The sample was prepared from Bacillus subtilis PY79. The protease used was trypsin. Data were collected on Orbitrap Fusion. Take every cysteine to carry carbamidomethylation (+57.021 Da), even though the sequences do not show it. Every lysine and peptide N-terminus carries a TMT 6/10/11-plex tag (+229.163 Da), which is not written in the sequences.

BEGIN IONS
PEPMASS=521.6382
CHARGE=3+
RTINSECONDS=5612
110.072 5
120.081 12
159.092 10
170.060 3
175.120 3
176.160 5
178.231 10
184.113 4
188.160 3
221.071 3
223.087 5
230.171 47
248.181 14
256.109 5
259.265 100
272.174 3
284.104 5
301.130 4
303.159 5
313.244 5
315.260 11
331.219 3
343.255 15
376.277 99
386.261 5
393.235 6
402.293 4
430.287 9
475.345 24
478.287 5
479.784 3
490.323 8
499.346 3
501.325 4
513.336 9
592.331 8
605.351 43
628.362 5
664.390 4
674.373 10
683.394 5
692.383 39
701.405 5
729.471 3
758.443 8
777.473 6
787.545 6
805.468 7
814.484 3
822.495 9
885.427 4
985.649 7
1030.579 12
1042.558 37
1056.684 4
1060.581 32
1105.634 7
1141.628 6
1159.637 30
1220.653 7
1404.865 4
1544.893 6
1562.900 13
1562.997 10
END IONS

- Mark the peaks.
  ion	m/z
y1 +K	376.277
y2 +V	475.345
y3++ +W	331.219
y4 +N(-nh3)	758.443
y6++ +SL	479.784
y8 +FD	1220.653
b1 +I	343.255
b2 +F	490.323
b3 +D	605.351
b4 +S	692.383
b5 +L	805.468
b4-H2O	674.373
a1	315.260
a4	664.390
a5	777.473
p	1562.900
imm. F	120.081
imm. W	159.092
whole tag	230.171

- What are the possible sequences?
  IFDSLN(-nh3)WVK
Conf.: 90%

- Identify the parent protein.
  Pyruvate carboxylase (pyc, Q9KWU4), residues 647 to 655.

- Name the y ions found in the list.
  y1, y2, y3, y4, y6 and y8.

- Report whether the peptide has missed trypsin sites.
  No missed sites.

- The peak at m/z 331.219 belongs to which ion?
  Assignment for m/z 331.219: y3++, i.e. the last 3 residues (WVK), charge 2+.